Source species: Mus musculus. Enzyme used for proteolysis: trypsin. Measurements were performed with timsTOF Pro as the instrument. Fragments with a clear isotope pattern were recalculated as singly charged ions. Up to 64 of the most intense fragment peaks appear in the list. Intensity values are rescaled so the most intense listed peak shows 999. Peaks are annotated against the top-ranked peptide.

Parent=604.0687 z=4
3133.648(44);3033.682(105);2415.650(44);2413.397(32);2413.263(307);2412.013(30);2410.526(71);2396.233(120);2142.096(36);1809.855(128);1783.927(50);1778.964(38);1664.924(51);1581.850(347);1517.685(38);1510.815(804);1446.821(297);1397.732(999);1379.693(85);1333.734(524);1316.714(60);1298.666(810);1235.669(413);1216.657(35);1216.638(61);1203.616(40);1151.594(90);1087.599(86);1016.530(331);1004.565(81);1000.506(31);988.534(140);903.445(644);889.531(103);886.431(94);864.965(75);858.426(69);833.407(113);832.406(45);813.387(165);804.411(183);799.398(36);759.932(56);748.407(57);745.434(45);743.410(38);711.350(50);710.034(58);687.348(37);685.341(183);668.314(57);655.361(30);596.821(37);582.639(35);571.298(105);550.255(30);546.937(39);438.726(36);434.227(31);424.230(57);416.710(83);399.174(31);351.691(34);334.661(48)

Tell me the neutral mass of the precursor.
That works out to 2412.246 Da: (m/z − 1.00728) × 4.

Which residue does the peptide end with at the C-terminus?
That is arginine (R).

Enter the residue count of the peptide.
20 residues in total.

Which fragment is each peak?
889.531 is y7, 1004.565 is y8, 1151.594 is y9, 1298.666 is y10, 1397.732 is y11, 1510.815 is y12, 1581.850 is y13, 864.965 is y14++, 424.230 is b4, 571.298 is b5, 685.341 is b6, 832.406 is b7, 416.710 is b7++, 903.445 is b8, 1016.530 is b9, 1087.599 is y9-CH4SO, 1333.734 is y11-CH4SO, 1446.821 is y12-CH4SO, 1664.924 is y14-CH4SO, 1778.964 is y15-CH4SO, 668.314 is b6-NH3, 334.661 is b6-NH3++, 804.411 is a7, 988.534 is a9, 2413.263 is p, 399.174 is internal-HFN

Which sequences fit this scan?
KGTHFNFAIVFM(+15.99)DLKRPGYR (0.99)

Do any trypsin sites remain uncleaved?
After K1 and K15; 2 in total.

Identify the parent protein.
Histone deacetylase complex subunit SAP18 (Sap18, O55128), residues 83 to 102; number of other genes with the same peptide: 1.

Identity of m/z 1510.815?
You are looking at y12 at m/z 1510.815, which corresponds to the last 12 residues (IVFMDLKRPGYR), charge 1+.

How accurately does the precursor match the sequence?
Theory gives m/z 604.0704; the error is then -2.8 ppm.